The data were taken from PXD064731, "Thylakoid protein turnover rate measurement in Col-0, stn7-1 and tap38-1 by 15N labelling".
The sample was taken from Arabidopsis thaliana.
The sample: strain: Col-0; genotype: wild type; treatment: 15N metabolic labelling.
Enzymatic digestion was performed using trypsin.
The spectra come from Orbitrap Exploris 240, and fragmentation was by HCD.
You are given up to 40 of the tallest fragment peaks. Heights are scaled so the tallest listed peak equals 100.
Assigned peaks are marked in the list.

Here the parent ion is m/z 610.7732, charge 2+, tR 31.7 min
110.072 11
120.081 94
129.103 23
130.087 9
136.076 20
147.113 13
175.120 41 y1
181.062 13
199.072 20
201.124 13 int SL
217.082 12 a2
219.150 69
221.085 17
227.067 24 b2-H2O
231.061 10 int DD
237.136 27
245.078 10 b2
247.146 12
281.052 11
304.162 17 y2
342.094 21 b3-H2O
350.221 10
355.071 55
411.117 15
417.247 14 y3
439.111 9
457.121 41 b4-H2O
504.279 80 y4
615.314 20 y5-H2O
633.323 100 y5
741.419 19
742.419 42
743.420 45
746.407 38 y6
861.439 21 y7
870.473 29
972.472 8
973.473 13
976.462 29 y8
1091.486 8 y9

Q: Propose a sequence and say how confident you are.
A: EDDDLESLER
Posterior probability: 0.99

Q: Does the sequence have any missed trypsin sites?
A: Missed sites: 0.